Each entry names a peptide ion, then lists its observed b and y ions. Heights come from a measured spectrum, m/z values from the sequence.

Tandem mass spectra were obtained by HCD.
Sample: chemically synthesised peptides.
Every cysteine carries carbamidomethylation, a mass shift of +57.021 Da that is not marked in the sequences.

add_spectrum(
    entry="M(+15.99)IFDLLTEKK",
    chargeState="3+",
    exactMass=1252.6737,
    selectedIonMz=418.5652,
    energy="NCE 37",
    ms2=[(138.11, 1, "y2^2+"), (147.11, 30, "y1"), (253.15, 7, "y4^2+"), (261.13, 27, "b2"), (275.21, 88, "y2"), (309.69, 3, "y5^2+"), (366.24, 2, "y6^2+"), (404.25, 18, "y3"), (408.20, 16, "b3"), (497.28, 3, "y8^2+"), (505.30, 100, "y4"), (523.22, 35, "b4"), (554.29, 3, "b9^2+"), (618.38, 30, "y5"), (636.31, 2, "b5"), (731.47, 9, "y6"), (846.49, 11, "y7"), (993.56, 2, "y8")]
)

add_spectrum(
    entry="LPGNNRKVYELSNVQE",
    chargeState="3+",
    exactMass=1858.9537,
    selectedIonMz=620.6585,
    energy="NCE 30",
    ms2=[(148.06, 30, "y1"), (211.14, 2, "b2"), (276.12, 15, "y2"), (586.31, 8, "b10^2+"), (642.86, 11, "b11^2+"), (686.37, 14, "b12^2+"), (743.39, 100, "b13^2+"), (792.93, 50, "b14^2+"), (856.96, 15, "b15^2+"), (873.94, 2, "y15^2+"), (879.52, 2, "b8"), (1042.58, 2, "b9"), (1171.62, 2, "b10")]
)

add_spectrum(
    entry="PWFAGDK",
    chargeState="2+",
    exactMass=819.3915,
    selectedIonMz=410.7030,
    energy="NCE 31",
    ms2=[(147.11, 37, "y1"), (262.14, 22, "y2"), (284.14, 57, "b2"), (319.16, 62, "y3"), (390.20, 80, "y4"), (431.21, 9, "b3"), (502.24, 6, "b4"), (537.27, 100, "y5"), (559.27, 2, "b5"), (674.29, 2, "b6"), (723.35, 67, "y6")]
)

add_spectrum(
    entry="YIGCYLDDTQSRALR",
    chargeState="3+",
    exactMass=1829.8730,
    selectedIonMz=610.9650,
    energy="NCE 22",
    ms2=[(277.15, 15, "b2"), (334.18, 2, "b3"), (416.24, 2, "y7^2+"), (473.76, 2, "y8^2+"), (494.21, 1, "b4"), (531.27, 3, "y9^2+"), (587.81, 5, "y10^2+"), (669.34, 10, "y11^2+"), (749.36, 6, "y12^2+"), (777.87, 100, "y13^2+"), (834.41, 4, "y14^2+")]
)

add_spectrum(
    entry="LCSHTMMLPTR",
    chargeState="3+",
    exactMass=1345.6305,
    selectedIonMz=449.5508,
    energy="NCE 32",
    ms2=[(175.12, 25, "y1"), (187.11, 13, "y3^2+"), (274.12, 2, "b2"), (276.17, 10, "y2"), (300.13, 2, "b5^2+"), (373.22, 100, "y3"), (486.30, 24, "y4"), (493.75, 11, "y8^2+"), (498.21, 2, "b4"), (537.27, 5, "y9^2+"), (599.26, 4, "b5"), (617.34, 19, "y5"), (730.30, 11, "b6"), (748.38, 24, "y6"), (849.43, 35, "y7"), (861.34, 16, "b7"), (986.49, 4, "y8")]
)

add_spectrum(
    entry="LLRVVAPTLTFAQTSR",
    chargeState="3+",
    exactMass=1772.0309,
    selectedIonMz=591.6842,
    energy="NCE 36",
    ms2=[(175.12, 19, "y1"), (227.18, 1, "b2"), (262.15, 8, "y2"), (326.73, 3, "b6^2+"), (355.19, 1, "y6^2+"), (363.20, 19, "y3"), (375.26, 9, "b7^2+"), (383.28, 8, "b3"), (425.78, 3, "b8^2+"), (482.34, 3, "b4"), (491.26, 40, "y4"), (532.84, 5, "b10^2+"), (562.29, 100, "y5"), (581.41, 23, "b5"), (652.45, 96, "b6"), (709.36, 83, "y6"), (810.41, 80, "y7"), (850.55, 60, "b8"), (923.49, 15, "y8"), (963.63, 17, "b9"), (1024.54, 8, "y9"), (1064.68, 9, "b10")]
)

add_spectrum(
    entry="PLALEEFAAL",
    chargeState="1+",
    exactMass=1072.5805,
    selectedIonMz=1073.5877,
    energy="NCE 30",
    ms2=[(203.14, 4, "y2"), (211.14, 38, "b2"), (282.18, 100, "b3"), (395.27, 35, "b4"), (524.31, 47, "b5"), (653.35, 50, "b6"), (800.42, 29, "b7"), (871.46, 18, "b8"), (942.49, 8, "b9")]
)

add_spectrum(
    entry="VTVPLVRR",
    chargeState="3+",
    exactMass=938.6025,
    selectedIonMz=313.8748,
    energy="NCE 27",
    ms2=[(175.12, 11, "y1"), (201.12, 7, "b2"), (272.19, 1, "y4^2+"), (320.72, 100, "y5^2+"), (370.25, 28, "y6^2+"), (420.77, 44, "y7^2+"), (430.29, 3, "y3"), (543.37, 3, "y4"), (640.43, 23, "y5")]
)

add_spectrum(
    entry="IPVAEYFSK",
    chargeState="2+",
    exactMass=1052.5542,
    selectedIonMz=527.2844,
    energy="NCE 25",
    ms2=[(211.14, 7, "b2"), (234.14, 1, "y2"), (310.21, 2, "b3"), (470.74, 100, "y8^2+"), (544.28, 2, "y4"), (673.32, 3, "y5"), (744.36, 14, "y6"), (843.42, 17, "y7"), (940.48, 18, "y8")]
)

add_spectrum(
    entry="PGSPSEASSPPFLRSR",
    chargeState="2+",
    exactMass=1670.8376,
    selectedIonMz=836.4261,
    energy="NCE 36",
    ms2=[(155.08, 37, "b2"), (175.12, 38, "y1"), (242.11, 49, "b3"), (262.15, 9, "y2"), (339.17, 10, "b4"), (555.24, 12, "b6"), (559.31, 65, "y10^2+"), (715.87, 100, "y13^2+"), (759.39, 43, "y14^2+"), (787.90, 15, "y15^2+"), (800.34, 8, "b9"), (872.51, 56, "y7"), (959.54, 21, "y8"), (1046.57, 15, "y9"), (1117.61, 15, "y10")]
)